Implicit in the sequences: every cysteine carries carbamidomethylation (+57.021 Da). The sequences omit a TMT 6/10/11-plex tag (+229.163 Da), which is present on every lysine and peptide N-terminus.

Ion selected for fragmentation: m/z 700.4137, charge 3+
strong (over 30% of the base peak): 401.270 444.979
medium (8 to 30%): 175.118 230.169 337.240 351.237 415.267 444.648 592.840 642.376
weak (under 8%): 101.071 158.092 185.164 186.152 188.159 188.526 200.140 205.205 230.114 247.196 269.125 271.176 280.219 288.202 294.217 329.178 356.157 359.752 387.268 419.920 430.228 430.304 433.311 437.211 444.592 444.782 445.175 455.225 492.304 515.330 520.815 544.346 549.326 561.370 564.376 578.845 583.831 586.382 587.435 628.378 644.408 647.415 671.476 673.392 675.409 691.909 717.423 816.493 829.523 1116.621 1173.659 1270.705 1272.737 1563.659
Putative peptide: KNQPGGGSVVTTQVIR, confident, 99%
Mods: only the fixed ones
Molecular formula: C85[13C]8H161N25[15N]2O27
Calculated mass: 2098.2264 Da
Precursor error: -3.4 ppm
Explained intensity: 39%
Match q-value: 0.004
Residues the ladder does not order: none
Interpreted peaks:
* 175.118 = y1
* 288.202 = y2
* 387.268 = y3
* 515.330 = y4
* 717.423 = y6
* 816.493 = y7
* 1173.659 = y12
* 1270.705 = y13
* 294.217 = b1^2+
* 351.237 = b2^2+
* 829.523 = b3
* 415.267 = b3^2+
* 492.304 = b5^2+
* 520.815 = b6^2+
* 549.326 = b7^2+
* 592.840 = b8^2+
* 642.376 = b9^2+
* 691.909 = b10^2+
* 158.092 = y1-17
* 271.176 = y2-17
* 583.831 = b8-18^2+
* 269.125 = int(PGGG)
* 329.178 = int(TQV)
* 356.157 = int(PGGGS)
* 430.228 = int(VTTQ)
* 455.225 = int(PGGGSV)
* 101.071 = Imm-Q
* 230.169 = cleaved tag

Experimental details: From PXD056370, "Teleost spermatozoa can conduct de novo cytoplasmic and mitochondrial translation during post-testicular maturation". Sample origin: Sparus aurata. Cleaved with trypsin. The method of fragmentation was HCD.